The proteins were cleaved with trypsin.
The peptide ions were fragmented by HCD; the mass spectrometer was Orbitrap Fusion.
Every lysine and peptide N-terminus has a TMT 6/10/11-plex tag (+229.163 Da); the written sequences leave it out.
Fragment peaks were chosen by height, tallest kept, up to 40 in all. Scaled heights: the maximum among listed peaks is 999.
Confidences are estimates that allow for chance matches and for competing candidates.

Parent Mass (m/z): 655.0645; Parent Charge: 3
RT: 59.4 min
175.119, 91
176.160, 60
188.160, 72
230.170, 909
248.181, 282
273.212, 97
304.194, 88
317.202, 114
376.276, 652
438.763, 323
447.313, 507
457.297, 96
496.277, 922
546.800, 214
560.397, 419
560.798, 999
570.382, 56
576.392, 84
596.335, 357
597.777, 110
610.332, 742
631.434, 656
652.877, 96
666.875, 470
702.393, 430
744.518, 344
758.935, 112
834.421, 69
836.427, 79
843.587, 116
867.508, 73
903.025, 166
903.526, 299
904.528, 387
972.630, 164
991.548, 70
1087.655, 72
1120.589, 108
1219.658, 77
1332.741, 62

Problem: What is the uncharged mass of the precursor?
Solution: Take the m/z, subtract 1.00728, multiply what remains by 3, and you get 1962.172 Da.

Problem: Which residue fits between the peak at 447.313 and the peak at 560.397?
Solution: The gap comes to 113.084. The residue that fits is leucine or isoleucine (L/I), residue mass 113.084.

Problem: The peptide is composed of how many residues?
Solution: It has 12 residues.

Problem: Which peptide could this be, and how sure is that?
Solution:
1. SSKDDEVIALAK [very high]

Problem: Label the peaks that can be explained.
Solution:
230.170: intact tag
317.202: b1
376.276: y1
438.763: b4++
447.313: y2
496.277: b5++
560.397: y3
560.798: b6++
610.332: b7++
631.434: y4
666.875: b8++
702.393: b9++
744.518: y5
758.935: b10++
843.587: y6
972.630: y7
991.548: b5
1087.655: y8
1120.589: b6
1219.658: b7
1332.741: b8